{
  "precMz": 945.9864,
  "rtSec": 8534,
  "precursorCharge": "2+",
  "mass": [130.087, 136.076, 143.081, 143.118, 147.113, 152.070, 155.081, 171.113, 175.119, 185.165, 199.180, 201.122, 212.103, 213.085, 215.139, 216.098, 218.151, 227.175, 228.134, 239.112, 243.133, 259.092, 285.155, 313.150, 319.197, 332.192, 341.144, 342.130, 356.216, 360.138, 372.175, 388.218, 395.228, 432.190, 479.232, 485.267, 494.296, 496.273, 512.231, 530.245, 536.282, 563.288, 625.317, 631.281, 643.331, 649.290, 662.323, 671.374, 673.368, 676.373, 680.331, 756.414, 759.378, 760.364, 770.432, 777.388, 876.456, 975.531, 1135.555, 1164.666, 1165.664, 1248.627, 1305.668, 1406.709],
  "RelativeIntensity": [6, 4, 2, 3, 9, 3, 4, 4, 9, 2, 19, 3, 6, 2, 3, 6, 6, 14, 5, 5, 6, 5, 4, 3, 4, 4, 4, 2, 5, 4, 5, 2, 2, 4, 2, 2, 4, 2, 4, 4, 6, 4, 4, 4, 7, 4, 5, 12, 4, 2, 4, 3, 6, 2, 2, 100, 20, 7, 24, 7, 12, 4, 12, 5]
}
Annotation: 130.087 y1-NH3, 143.118 GI-CO internal, 147.113 y1, 155.081 PG internal, 171.113 GI internal, 199.180 a2, 215.139 LE-CO internal, 227.175 b2, 243.133 LE internal, 259.092 EE internal, 332.192 y3, 342.130 EET-H2O internal, 356.216 b3, 360.138 EET internal, 372.175 LEE internal, 432.190 TGIC[+57.0215] internal, 536.282 y5, 625.317 b6-H2O, 643.331 b6, 662.323 y7-H2O, 680.331 y7, 756.414 b7, 759.378 y8-H2O, 760.364 y8-NH3, 777.388 y8, 876.456 y9, 975.531 y10, 1135.555 y11, 1248.627 y12, 1305.668 y13, 1406.709 y14
Putative peptide: LLEETGIC[+57.0215]VVPGSGFGQK, secure
Elemental formula: C83H135N21O27S | Monoisotopic mass: 1889.9557 Da | Precursor mass error: +1.3 ppm | Source protein: Alanine aminotransferase 1 (LOC121469315, A0A674HH13) | Residues: 440-457 | Organism: Taeniopygia guttata

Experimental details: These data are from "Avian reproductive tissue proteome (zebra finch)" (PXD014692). Sample organism: Taeniopygia guttata. Proteins were cut into peptides with trypsin. Which instrument and fragmentation? Q Exactive and HCD.